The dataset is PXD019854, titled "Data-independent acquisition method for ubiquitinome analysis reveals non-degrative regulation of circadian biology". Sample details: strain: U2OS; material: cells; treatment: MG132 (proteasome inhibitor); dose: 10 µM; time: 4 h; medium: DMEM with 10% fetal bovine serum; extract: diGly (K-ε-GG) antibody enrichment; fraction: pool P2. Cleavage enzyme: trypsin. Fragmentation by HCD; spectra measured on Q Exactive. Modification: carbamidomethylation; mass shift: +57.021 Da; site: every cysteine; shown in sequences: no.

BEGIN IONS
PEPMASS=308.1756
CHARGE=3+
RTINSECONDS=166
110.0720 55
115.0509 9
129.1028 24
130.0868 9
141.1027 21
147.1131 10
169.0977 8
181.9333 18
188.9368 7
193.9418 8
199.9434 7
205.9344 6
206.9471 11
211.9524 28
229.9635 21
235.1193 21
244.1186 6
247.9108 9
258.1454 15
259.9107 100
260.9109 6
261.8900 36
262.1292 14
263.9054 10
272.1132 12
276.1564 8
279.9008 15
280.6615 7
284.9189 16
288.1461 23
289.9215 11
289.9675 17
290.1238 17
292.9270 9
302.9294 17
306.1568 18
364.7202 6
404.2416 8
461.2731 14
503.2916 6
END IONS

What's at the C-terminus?
K, that is, lysine.

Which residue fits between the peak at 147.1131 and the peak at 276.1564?
Gap of 129.0433 observed, consistent with residue mass 129.0426 for glutamate (E).

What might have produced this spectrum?
HPAVK(+114.04)EK 0.98

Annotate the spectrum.
110.0720: immonium H, 129.1028: y1-H2O, 288.1461: b3-H2O, 235.1193: b2, 306.1568: b3, 258.1454: y2-H2O, 147.1131: y1, 130.0868: y1-NH3, 276.1564: y2

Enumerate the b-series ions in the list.
b2 and b3.

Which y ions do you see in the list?
y1 and y2.

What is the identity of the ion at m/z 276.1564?
m/z 276.1564: y2, the last 2 residues (EK), charge 1+.

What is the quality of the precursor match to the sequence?
The mass error is +1.9 ppm, as the calculated m/z is 308.1750.